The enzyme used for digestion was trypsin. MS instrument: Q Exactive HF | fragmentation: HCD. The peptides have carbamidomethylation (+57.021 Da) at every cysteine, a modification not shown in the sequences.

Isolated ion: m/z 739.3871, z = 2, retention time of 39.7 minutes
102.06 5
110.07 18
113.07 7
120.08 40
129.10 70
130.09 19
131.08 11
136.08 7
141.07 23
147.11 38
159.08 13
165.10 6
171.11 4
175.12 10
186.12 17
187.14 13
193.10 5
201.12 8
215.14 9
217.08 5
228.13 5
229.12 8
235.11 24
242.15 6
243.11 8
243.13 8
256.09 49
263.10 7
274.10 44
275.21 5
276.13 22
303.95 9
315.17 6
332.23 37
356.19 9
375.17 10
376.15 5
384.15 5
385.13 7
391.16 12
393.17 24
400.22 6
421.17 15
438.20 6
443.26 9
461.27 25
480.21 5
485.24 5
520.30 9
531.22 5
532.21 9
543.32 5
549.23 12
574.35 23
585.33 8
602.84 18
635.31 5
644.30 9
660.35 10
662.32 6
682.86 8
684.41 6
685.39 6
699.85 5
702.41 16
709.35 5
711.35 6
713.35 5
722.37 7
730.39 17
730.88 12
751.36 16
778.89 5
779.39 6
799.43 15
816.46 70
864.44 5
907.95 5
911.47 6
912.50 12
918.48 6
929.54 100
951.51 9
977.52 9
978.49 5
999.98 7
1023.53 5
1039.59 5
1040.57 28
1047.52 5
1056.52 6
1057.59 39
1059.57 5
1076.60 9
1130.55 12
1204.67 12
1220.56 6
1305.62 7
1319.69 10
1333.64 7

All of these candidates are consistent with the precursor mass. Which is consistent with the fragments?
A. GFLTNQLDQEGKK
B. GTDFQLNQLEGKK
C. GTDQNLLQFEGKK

Answer: B (GTDFQLNQLEGKK).

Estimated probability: 0.99
Ions assigned: 929.54 (y8); 816.46 (y7); 129.10 (y1-H2O); 256.09 (b3-H2O); 274.10 (b3); 120.08 (F immonium); 1057.59 (y9); 147.11 (y1); 332.23 (y3); 1040.57 (y9-NH3); 461.27 (y4); 393.17 (a4); 235.11 (int(DF-CO)); 574.35 (y5); 141.07 (b2-H2O); 276.13 (int(FQ)); 130.09 (y1-NH3); 602.84 (y10^2+); 186.12 (int(GK)); 702.41 (y6); 421.17 (b4); 799.43 (y7-NH3); 159.08 (b2); 1204.67 (y10); 391.16 (int(DFQ)); 549.23 (b5); 131.08 (a2); 660.35 (y11^2+); 1319.69 (y11); 532.21 (b5-NH3); 644.30 (b6-H2O); 520.30 (y9-H2O^2+); 443.26 (y4-H2O); 215.14 (int(LE-CO)); 356.19 (int(QLN)); 243.11 (int(NQ)); 243.13 (int(LE)); 263.10 (int(DF)); 315.17 (int(EGK)); 400.22 (y7-NH3^2+); 242.15 (int(QL)); 685.39 (y6-NH3); 275.21 (y2); 228.13 (int(LN)); 217.08 (int(TD)); 531.22 (b5-H2O); 102.06 (E immonium); 1039.59 (y9-H2O); 485.24 (int(NQLE))